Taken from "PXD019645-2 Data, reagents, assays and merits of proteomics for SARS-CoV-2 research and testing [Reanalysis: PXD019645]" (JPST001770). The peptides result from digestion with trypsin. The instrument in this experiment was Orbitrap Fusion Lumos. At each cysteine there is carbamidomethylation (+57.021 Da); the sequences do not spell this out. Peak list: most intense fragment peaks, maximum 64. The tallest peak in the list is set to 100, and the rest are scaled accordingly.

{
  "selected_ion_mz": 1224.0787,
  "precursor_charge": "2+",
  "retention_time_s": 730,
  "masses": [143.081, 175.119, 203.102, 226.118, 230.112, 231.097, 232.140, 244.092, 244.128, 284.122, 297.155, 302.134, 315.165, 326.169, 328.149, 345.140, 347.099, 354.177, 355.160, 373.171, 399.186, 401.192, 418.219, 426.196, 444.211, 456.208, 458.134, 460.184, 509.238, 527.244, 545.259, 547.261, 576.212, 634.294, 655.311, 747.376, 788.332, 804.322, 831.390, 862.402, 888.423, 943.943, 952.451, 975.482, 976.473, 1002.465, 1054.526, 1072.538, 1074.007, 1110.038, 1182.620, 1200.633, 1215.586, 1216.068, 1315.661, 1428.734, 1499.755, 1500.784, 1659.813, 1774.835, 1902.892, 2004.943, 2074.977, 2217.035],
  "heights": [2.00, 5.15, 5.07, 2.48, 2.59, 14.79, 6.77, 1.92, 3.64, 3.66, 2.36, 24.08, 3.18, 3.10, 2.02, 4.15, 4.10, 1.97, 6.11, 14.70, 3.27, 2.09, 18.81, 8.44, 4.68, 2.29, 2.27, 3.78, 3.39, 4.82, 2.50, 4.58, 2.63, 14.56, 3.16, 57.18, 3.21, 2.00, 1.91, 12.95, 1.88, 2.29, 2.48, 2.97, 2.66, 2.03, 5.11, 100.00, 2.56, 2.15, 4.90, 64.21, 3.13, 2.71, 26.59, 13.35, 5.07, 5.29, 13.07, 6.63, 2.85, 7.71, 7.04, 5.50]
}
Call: TEAAATQDCALDKPLDLSEWGR
Posterior probability: 0.99
PTMs: only the fixed ones
Molecular formula: C103H163N29O38S
Theoretical neutral mass: 2446.1435 Da
Share of listed intensity explained: 87%
Fragment annotation:
* 143.081 = internal-AA
* 175.119 = y1
* 203.102 = a2
* 230.112 = internal-TQ
* 231.097 = b2
* 232.140 = y2
* 244.092 = internal-QD
* 244.128 = internal-DK
* 284.122 = b3-H2O
* 302.134 = b3
* 315.165 = internal-AAAT
* 326.169 = internal-PLD
* 345.140 = internal-TQD
* 347.099 = internal-DCA
* 355.160 = b4-H2O
* 373.171 = b4
* 401.192 = y3-NH3
* 418.219 = y3
* 426.196 = b5-H2O
* 444.211 = b5
* 460.184 = internal-DCAL
* 527.244 = b6-H2O
* 545.259 = b6
* 547.261 = y4
* 634.294 = y5
* 747.376 = y6
* 862.402 = y7
* 975.482 = y8
* 1054.526 = y9-H2O
* 1072.538 = y9
* 1182.620 = y10-H2O
* 1200.633 = y10
* 1315.661 = y11
* 1428.734 = y12
* 1659.813 = y14
* 1774.835 = y15
* 1902.892 = y16
* 2074.977 = y18
* 2217.035 = y20